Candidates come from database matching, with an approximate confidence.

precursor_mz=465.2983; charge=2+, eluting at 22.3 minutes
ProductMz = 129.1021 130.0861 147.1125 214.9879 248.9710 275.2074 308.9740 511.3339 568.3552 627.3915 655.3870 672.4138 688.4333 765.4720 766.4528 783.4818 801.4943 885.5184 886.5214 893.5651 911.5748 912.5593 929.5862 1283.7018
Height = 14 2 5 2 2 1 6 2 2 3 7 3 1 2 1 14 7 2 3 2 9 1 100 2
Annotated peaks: 129.1021 = y1-H2O | 130.0861 = y1-NH3 | 147.1125 = y1 | 275.2074 = y2 | 511.3339 = b5 | 568.3552 = b6 | 627.3915 = a7 | 655.3870 = b7 | 765.4720 = b8-H2O | 766.4528 = b8-NH3 | 783.4818 = b8 | 929.5862 = prec
Matches:
#1 RIGIAGSKK: fairly confident
Formula: C40H76N14O11; Explained intensity: 79%; Backbone bonds with an ion: 4 of 8; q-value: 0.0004; From protein: Nuclear factor of activated T-cells 5 (NFAT5, O94916); Neutral mass: 928.582 Da; Order not shown by the fragments: R1-A5

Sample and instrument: Material from Homo sapiens was analysed. The peptides went into the measurement without being digested by a protease. Instrument = Orbitrap Fusion Lumos.